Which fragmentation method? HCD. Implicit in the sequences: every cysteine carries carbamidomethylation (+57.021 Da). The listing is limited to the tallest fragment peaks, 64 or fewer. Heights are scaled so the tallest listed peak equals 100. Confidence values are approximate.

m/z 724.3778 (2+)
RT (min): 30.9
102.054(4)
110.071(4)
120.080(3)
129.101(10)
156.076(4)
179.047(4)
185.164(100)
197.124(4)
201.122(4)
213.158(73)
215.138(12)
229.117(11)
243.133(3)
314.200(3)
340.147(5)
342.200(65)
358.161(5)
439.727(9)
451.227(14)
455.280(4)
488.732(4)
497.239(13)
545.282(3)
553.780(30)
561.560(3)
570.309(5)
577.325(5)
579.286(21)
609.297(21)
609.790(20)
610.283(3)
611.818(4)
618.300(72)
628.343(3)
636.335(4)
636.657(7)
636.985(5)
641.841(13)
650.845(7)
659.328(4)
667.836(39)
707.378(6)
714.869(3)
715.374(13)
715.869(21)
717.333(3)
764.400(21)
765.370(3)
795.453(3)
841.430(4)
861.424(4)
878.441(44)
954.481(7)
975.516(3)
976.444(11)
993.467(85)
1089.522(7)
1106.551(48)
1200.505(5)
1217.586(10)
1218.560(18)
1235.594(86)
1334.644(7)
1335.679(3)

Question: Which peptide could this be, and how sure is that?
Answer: LVEIDNGKQREF, very high, 99%

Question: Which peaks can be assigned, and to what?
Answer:
  102.054 Imm-E
  120.080 Imm-F
  185.164 a2
  201.122 int. VE-CO
  213.158 b2
  215.138 int. EI-CO
  229.117 int. VE
  243.133 int. EI
  340.147 int. EID-H2O
  342.200 b3
  358.161 int. EID
  439.727 y7++
  451.227 y3
  455.280 b4
  497.239 y8++
  553.780 y9++
  570.309 b5
  579.286 y4
  609.297 y10-H2O++
  609.790 y10-NH3++
  618.300 y10++
  641.841 b11++
  659.328 y11-NH3++
  667.836 y11++
  707.378 y5
  715.374 precursor-H2O++
  715.869 precursor-NH3++
  764.400 y6
  861.424 y7-NH3
  878.441 y7
  976.444 y8-NH3
  993.467 y8
  1089.522 y9-NH3
  1106.551 y9
  1217.586 y10-H2O
  1218.560 y10-NH3
  1235.594 y10

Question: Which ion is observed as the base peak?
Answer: mz=185.164; ion=a2; description=the first 2 residues (LV), charge 1+, minus CO

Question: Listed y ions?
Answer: y3, y4, y5, y6, y7, y8, y9, y10 and y11.